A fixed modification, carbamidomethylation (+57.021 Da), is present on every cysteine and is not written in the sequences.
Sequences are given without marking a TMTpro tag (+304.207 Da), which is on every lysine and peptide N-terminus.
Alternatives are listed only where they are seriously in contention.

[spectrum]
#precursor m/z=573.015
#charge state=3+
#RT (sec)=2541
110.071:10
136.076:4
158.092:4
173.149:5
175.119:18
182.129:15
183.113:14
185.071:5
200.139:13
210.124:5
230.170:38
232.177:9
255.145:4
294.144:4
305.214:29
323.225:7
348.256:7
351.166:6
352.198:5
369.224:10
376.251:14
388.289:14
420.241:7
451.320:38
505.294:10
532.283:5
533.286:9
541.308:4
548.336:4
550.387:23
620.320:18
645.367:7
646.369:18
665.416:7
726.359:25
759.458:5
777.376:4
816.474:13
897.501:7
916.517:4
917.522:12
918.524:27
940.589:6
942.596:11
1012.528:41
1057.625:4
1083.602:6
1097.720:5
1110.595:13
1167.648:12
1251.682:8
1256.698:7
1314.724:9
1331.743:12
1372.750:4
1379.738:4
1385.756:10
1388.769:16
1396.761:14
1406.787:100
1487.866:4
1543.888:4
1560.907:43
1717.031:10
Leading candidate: AEDKDVK (near certain, 99%)
Modifications: only the fixed ones; Formula: C57[13C]21H132N12[15N]6O23; Explained intensity: 21%; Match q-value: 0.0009; Observed mass: 1716.023 Da; Residues whose order the peaks leave open: none
Fragment annotation: intact tag at 305.214, a1 at 348.256, b1 at 376.251, y1 at 451.320, b2 at 505.294, y2 at 550.387, b3 at 620.320, y3 at 665.416, y4 at 1097.720, b5 at 1167.648, precursor at 1717.031

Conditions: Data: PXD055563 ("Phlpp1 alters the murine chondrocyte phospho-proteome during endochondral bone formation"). Sample source (organism): Mus musculus. Conditions of this sample: material: chondrocytes; extract: total protein (unenriched); fraction: 01. Protease for the digest: trypsin. The measurements were made on Orbitrap Fusion Lumos.